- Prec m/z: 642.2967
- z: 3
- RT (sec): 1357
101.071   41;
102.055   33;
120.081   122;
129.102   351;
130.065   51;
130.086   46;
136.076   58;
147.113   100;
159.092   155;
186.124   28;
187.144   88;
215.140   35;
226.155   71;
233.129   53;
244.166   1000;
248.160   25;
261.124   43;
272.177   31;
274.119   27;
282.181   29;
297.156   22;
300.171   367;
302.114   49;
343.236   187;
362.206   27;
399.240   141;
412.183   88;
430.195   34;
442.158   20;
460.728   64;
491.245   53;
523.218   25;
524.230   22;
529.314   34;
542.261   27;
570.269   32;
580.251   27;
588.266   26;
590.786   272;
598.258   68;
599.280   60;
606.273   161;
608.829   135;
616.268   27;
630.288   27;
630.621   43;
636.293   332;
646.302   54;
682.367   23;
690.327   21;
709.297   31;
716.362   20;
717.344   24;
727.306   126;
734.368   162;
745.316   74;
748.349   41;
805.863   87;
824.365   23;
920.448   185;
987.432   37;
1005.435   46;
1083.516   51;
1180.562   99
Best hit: EGKDWEPYWKDENTK (0.99)
Modifications: none
Elemental formula: C87H121N21O29
Mass error: +2.3 ppm
Matched intensity: 56%
From protein: Methionine--tRNA ligase (metG, F0RBD4)
Observed mass: 1923.868 Da
Annotated peaks: 147.113 y1 | 248.160 y2 | 362.206 y3 | 491.245 y4 | 606.273 y5 | 734.368 y6 | 920.448 y7 | 460.728 y7^2 | 1083.516 y8 | 542.261 y8^2 | 1180.562 y9 | 590.786 y9^2 | 748.349 y11^2 | 805.863 y12^2 | 599.280 y14^3 | 430.195 b4 | 616.268 b5 | 745.316 b6 | 1005.435 b8 | 129.102 y1-H2O | 130.086 y1-NH3 | 588.266 y5-H2O | 716.362 y6-H2O | 717.344 y6-NH3 | 646.302 y10-H2O^2 | 297.156 b3-H2O | 412.183 b4-H2O | 598.258 b5-H2O | 727.306 b6-H2O | 824.365 b7-H2O | 987.432 b8-H2O | 102.055 a1 | 636.293 p-H2O^3 | 186.124 int. GK | 233.129 int. PY-CO | 261.124 int. PY | 274.119 int. DW-CO | 302.114 int. DW | 690.327 int. PYWKD | 136.076 Y immonium | 159.092 W immonium

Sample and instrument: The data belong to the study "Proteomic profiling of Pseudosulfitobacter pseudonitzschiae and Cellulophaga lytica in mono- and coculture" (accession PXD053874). Species in the dataset: Cellulophaga lytica and Pseudosulfitobacter pseudonitzschiae. Experimental condition: material: cells from agar colonies; medium: RMAR agar (1.2% agar). enzyme=trypsin. Acquisition details: instrument Orbitrap Exploris 480, fragmentation HCD.